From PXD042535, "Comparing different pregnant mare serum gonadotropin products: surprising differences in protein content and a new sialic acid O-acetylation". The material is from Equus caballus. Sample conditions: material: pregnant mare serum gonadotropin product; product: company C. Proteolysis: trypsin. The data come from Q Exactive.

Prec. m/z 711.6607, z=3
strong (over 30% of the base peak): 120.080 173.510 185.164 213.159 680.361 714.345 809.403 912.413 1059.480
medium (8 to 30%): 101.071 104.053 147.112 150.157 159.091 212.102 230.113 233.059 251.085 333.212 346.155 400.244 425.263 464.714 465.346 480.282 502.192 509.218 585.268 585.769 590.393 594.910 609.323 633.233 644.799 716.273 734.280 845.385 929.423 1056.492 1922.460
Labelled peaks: 147.112 -> y(1), 333.212 -> y(3), 480.282 -> y(4), 609.323 -> y(5), 680.361 -> y(6), 809.403 -> y(7), 912.413 -> y(8), 1059.480 -> y(9), 644.799 -> y(11)²⁺, 213.159 -> b(2), 714.345 -> b(6), 845.385 -> b(7), 585.268 -> y(10)-H2O²⁺, 185.164 -> a(2), 212.102 -> TQ-H2O internal, 230.113 -> TQ internal, 233.059 -> CE internal, 251.085 -> FC internal, 502.192 -> WEDA internal, 101.071 -> Imm-Q, 104.053 -> Imm-M, 120.080 -> Imm-F, 159.091 -> Imm-W, 585.769 -> y(10)-H2O²⁺ iso1
Ranked matches:
1) LVWEDAMTQFCEAEFSVK (99%)
Monoisotopic mass: 2131.9595 Da | Error: +0.4 ppm | Taxon: Equus caballus | Order not shown by the fragments: L1-V2, W3-A6, T8-Q9, S16-V17